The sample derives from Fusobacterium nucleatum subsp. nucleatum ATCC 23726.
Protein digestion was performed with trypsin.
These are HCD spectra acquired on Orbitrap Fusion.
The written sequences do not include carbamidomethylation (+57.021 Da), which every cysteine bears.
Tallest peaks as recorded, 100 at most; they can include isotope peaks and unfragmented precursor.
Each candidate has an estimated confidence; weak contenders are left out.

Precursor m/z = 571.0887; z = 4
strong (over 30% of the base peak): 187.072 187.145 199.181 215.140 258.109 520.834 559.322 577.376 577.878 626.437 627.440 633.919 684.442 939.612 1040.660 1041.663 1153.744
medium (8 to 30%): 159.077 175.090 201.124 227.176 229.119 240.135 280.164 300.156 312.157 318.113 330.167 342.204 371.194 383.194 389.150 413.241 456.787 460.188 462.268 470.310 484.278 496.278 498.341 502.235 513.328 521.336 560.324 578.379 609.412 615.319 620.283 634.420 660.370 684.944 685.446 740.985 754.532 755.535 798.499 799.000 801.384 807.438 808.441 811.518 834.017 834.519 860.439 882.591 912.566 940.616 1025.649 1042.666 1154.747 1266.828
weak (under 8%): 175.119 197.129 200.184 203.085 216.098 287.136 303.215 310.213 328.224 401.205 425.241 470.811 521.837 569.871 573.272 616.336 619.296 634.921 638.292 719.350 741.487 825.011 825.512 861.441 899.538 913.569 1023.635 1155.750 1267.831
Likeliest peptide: LIDAAMADLTIITGQKPLLRK
Chance of being right: 0.99
Mods: none
Chemical formula: C102H181N27O29S
Precursor mass error: +0.8 ppm
Intensity explained: 80%
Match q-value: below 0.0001
Measured neutral mass: 2280.326 Da
Order not shown by the fragments: P17-L19, R20-K21
Assignments: 303.215 (y2), 626.437 (y5), 754.532 (y6), 882.591 (y7), 939.612 (y8), 470.310 (y8^2), 1040.660 (y9), 520.834 (y9^2), 1153.744 (y10), 577.376 (y10^2), 1266.828 (y11), 633.919 (y11^2), 684.442 (y12^2), 740.985 (y13^2), 798.499 (y14^2), 834.017 (y15^2), 899.538 (y16^2), 227.176 (b2), 342.204 (b3), 413.241 (b4), 484.278 (b5), 615.319 (b6), 801.384 (b8), 609.412 (y5-NH3), 1023.635 (y9-NH3), 825.011 (y15-H2O^2), 199.181 (a2), 159.077 (int(TG)), 175.090 (int(AM-CO)), 187.072 (int(DA)), 187.145 (int(LT-CO)), 197.129 (int(LT-H2O)), 201.124 (int(ID-CO)), 203.085 (int(AM)), 215.140 (int(LT)), 229.119 (int(ID)), 258.109 (int(DAA)), 287.136 (int(TGQ)), 300.156 (int(IDA)), 310.213 (int(LTI-H2O)), 312.157 (int(DLT-H2O)), 318.113 (int(MAD)), 328.224 (int(LTI)), 330.167 (int(DLT)), 371.194 (int(IDAA)), 389.150 (int(DAAM)), 401.205 (int(ADLT)), 200.184 (a2 13C), 470.811 (y8^2 13C), 521.336 (y9^2 13C), 521.837 (y9^2 13C2), 577.878 (y10^2 13C), 578.379 (y10^2 13C2), 627.440 (y5 13C), 634.420 (y11^2 13C), 634.921 (y11^2 13C2), 684.944 (y12^2 13C), 685.446 (y12^2 13C2), 741.487 (y13^2 13C), 755.535 (y6 13C), 799.000 (y14^2 13C), 825.512 (y15-H2O^2 13C), 834.519 (y15^2 13C), 940.616 (y8 13C), 1041.663 (y9 13C), 1042.666 (y9 13C2), 1154.747 (y10 13C), 1155.750 (y10 13C2), 1267.831 (y11 13C)